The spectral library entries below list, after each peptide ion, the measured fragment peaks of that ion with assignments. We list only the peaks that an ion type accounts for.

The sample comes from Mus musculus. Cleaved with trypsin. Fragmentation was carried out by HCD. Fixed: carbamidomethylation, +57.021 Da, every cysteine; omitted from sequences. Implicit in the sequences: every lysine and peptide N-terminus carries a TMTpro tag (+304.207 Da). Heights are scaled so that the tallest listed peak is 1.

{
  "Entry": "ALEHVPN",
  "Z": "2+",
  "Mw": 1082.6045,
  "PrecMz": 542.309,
  "peaks": [[212.103,0.010,"y2-H2O"],[213.087,0.095,"y2-NH3"],[230.113,1.000,"y2"],[329.182,0.034,"y3"],[369.217,0.014,"b4-H2O++"],[376.251,0.056,"b1"],[378.222,0.591,"b4++"],[427.757,0.083,"b5++"],[489.336,0.071,"b2"],[590.384,0.021,"a3"],[618.378,0.448,"b3"],[727.442,0.105,"a4"],[755.436,0.624,"b4"],[826.511,0.133,"a5"],[854.505,0.403,"b5"]]
}
Posterior probability: 0.98

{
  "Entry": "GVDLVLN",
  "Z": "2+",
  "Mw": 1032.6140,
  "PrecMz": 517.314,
  "peaks": [[185.165,0.023,"internal-LV-CO"],[213.160,0.018,"internal-LV"],[229.118,0.114,"y2-NH3"],[246.145,0.241,"y2"],[345.212,0.019,"y3"],[362.236,0.021,"b1"],[433.309,0.010,"a2"],[461.305,0.039,"b2"],[576.331,0.533,"b3"],[661.420,0.036,"a4"],[689.414,1.000,"b4"],[760.489,0.099,"a5"],[788.482,0.890,"b5"],[901.568,0.088,"b6"]]
}
Posterior probability: 0.99

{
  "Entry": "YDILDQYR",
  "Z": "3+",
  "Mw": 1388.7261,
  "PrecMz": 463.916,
  "peaks": [[136.076,0.059,"imm Y"],[158.092,0.038,"y1-NH3"],[175.119,0.107,"y1"],[201.123,0.027,"internal-DI-CO"],[229.118,0.031,"internal-DI"],[244.093,0.043,"internal-DQ"],[305.214,0.087,"cleaved tag"],[321.156,0.053,"y2-NH3"],[338.182,0.065,"y2"],[347.679,0.013,"y5++"],[357.176,0.013,"internal-LDQ"],[440.283,0.022,"a1"],[448.230,0.024,"y3-H2O"],[449.214,0.052,"y3-NH3"],[466.241,0.291,"y3"],[468.278,0.093,"b1"],[563.256,0.026,"y4-H2O"],[564.241,0.032,"y4-NH3"],[581.267,0.606,"y4"],[583.304,1.000,"b2"],[668.393,0.059,"a3"],[676.340,0.015,"y5-H2O"],[677.326,0.012,"y5-NH3"],[694.351,0.369,"y5"],[696.388,0.427,"b3"],[807.435,0.020,"y6"],[809.475,0.014,"b4"]]
}
Posterior probability: 0.99